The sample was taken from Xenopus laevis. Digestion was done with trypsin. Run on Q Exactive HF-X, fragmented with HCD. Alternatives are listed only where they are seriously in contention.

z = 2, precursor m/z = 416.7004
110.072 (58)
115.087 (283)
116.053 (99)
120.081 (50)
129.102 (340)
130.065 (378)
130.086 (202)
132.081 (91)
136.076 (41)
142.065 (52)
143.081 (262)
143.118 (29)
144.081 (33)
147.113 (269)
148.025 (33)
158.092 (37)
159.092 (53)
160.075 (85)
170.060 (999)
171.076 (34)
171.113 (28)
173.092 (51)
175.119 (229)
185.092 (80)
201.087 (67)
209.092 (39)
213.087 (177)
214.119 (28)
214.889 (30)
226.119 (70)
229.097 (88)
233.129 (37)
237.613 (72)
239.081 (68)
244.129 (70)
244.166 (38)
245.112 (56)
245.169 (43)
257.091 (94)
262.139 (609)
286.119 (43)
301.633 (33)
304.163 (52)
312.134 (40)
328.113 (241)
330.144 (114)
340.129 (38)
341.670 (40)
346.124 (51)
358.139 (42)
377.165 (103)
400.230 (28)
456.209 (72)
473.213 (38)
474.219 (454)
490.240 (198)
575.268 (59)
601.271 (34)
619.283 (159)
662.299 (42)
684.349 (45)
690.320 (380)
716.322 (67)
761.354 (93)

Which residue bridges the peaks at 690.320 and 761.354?
The gap equals 71.034 and corresponds to alanine (A), which has a residue mass of 71.037.

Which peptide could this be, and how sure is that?
AAAEWER (0.99)

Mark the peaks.
690.320,y5+
115.087,a2+
143.081,b2+
175.119,y1+
490.240,y3+
619.283,y4+
761.354,y6+
159.092,imm. W
304.163,y2+
473.213,y3-NH3+
158.092,y1-NH3+
601.271,y4-H2O+
301.633,y4-NH3++
214.119,b3+

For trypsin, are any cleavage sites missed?
The peptide contains none.

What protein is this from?
Serine protease HTRA1 (XELAEV_18034521mg, A0A974CE52), residues 58 to 64.

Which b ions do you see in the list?
b2 and b3.